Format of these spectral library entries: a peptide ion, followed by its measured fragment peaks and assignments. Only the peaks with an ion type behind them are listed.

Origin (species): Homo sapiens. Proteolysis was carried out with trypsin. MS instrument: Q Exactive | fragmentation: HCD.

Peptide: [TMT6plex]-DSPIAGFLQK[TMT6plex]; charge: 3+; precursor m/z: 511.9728
101.071 5 Imm-Q
120.081 100 Imm-F
230.169 21 cleaved tag
242.150 3 internal LQ
244.156 6 y2-NH3++
345.196 7 b1
376.275 48 y1
404.233 4 a2
414.217 3 b2-H2O
432.228 33 b2
486.325 4 y2-H2O
487.307 22 y2-NH3
504.333 56 y2
529.281 5 b3
614.370 14 a4
617.418 19 y3
642.365 30 b4
685.408 5 a5
713.402 17 b5
742.427 3 a6
770.423 55 b6
821.506 4 y5
889.496 11 a7
917.491 11 b7
Estimated confidence: 99%

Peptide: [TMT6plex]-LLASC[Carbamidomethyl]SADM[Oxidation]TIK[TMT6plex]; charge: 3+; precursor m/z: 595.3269
133.043 14 Imm-C(cam)
230.169 59 cleaved tag
263.069 8 internal DM[Oxidation]
315.258 8 a1
343.254 22 b1
376.275 100 y1
456.338 30 b2
489.359 57 y2
527.375 41 b3
572.396 6 y3-H2O
590.407 27 y3
614.406 27 b4
673.443 10 y4-CH4SO
774.437 17 b5
788.471 12 y5-CH4SO
843.457 9 b6-H2O
861.465 15 b6
1047.531 13 b8
Estimated confidence: 99%

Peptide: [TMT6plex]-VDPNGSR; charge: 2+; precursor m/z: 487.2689
112.087 7 Imm-R-NH3
158.093 14 y1-NH3
175.119 25 y1
212.103 5 internal PN
230.170 27 cleaved tag
245.124 3 y2-NH3
269.124 4 internal PNG
301.244 7 a1
319.173 3 y3
329.239 11 b1
416.190 5 y4-NH3
444.266 63 b2
512.258 5 y5-H2O
513.241 9 y5-NH3
530.269 100 y5
541.320 4 b3
655.363 3 b4
712.385 6 b5
Estimated confidence: 99%

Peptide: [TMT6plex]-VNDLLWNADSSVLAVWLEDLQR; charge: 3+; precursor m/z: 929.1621
158.092 5 y1-NH3
159.091 57 Imm-W
175.118 25 y1
186.087 14 internal NA
230.169 10 cleaved tag
272.175 7 internal LW-CO
286.151 8 y2-NH3
300.170 6 internal LW
301.113 6 internal NAD
301.129 14 internal WN
303.176 5 y2
416.260 27 y3
487.192 8 internal WNAD
531.288 17 y4
558.307 33 b3
660.327 13 y5
671.390 41 b4
773.412 15 y6
784.474 100 b5
959.491 33 y7
970.554 30 b6
1058.556 22 y8
1084.593 10 b7
1129.596 23 y9
1155.627 5 b8
1242.680 23 y10
1270.652 5 b9
1426.709 8 b11-H2O
Estimated confidence: 99%

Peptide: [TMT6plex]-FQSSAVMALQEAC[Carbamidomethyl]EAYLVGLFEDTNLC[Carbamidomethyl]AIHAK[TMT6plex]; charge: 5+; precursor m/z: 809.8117
104.053 54 Imm-M
120.081 55 Imm-F
133.043 14 Imm-C(cam)
136.075 53 Imm-Y
230.169 12 cleaved tag
232.074 13 internal AC[Carbamidomethyl]
242.149 13 internal LQ
249.123 10 internal FE-CO
258.107 20 internal QE
270.180 12 internal LVG
277.117 14 internal FE
290.079 18 internal C[Carbamidomethyl]E
329.145 11 internal QEA
361.116 43 internal EAC[Carbamidomethyl]
376.275 45 y1
447.312 66 y2
464.764 11 y6++
584.370 97 y3
628.851 17 y9++
679.359 16 b4
686.365 19 y10++
697.454 30 y4
750.396 84 b5
750.885 22 y11++
768.490 26 y5
824.420 25 y12++
849.464 100 b6
909.472 22 y14++
928.521 32 y6
980.504 36 b7
1041.604 11 y7
1051.541 48 b8
1164.626 20 b9
Estimated confidence: 99%